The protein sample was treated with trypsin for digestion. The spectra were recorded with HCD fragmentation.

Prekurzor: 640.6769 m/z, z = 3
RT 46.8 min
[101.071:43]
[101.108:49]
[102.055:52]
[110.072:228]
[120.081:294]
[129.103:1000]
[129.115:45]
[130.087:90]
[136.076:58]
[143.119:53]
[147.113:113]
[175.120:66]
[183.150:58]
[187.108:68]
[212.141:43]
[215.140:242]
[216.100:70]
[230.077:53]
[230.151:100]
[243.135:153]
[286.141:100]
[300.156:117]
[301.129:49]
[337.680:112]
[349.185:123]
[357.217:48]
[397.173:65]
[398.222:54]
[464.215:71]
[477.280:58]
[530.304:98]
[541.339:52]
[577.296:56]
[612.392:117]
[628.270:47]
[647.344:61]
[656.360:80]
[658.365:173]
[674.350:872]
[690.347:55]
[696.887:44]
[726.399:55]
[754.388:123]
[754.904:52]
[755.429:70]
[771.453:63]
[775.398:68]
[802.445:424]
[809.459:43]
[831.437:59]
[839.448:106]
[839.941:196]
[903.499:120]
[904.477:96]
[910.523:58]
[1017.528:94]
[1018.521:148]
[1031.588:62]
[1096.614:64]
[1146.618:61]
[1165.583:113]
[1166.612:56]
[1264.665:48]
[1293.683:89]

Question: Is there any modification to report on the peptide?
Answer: No.

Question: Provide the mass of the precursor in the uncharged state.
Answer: It is 1919.009 Da, since (m/z − 1.00728) × 3 gives that value.

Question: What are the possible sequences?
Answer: LEGIDVFDTKPLDSSRK - high

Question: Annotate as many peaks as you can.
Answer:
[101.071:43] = unknown
[101.108:49] = immonium K
[102.055:52] = immonium E
[110.072:228] = unknown
[120.081:294] = immonium F
[129.103:1000] = y1-H2O
[129.115:45] = immonium R
[130.087:90] = y1-NH3
[136.076:58] = unknown
[143.119:53] = unknown
[147.113:113] = y1
[175.120:66] = unknown
[183.150:58] = unknown
[187.108:68] = unknown
[212.141:43] = unknown
[215.140:242] = a2
[216.100:70] = unknown
[230.077:53] = unknown
[230.151:100] = unknown
[243.135:153] = b2
[286.141:100] = int. GID
[300.156:117] = b3
[301.129:49] = unknown
[337.680:112] = unknown
[349.185:123] = unknown
[357.217:48] = unknown
[397.173:65] = unknown
[398.222:54] = unknown
[464.215:71] = unknown
[477.280:58] = y4
[530.304:98] = unknown
[541.339:52] = unknown
[577.296:56] = unknown
[612.392:117] = unknown
[628.270:47] = unknown
[647.344:61] = y11^2
[656.360:80] = unknown
[658.365:173] = unknown
[674.350:872] = unknown
[690.347:55] = unknown
[696.887:44] = y12^2
[726.399:55] = unknown
[754.388:123] = y13^2
[754.904:52] = unknown
[755.429:70] = unknown
[771.453:63] = unknown
[775.398:68] = unknown
[802.445:424] = y7
[809.459:43] = unknown
[831.437:59] = unknown
[839.448:106] = y15^2
[839.941:196] = unknown
[903.499:120] = unknown
[904.477:96] = unknown
[910.523:58] = unknown
[1017.528:94] = unknown
[1018.521:148] = unknown
[1031.588:62] = y9
[1096.614:64] = unknown
[1146.618:61] = y10
[1165.583:113] = unknown
[1166.612:56] = unknown
[1264.665:48] = unknown
[1293.683:89] = y11

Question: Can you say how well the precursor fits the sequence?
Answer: By calculation the m/z is 640.6739, which means an error of +4.6 ppm.

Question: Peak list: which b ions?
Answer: b2 and b3.

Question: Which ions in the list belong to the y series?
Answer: y1, y4, y7, y9, y10, y11, y12, y13 and y15.

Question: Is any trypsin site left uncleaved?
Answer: Missed cleavages: 1; C-terminal to R16.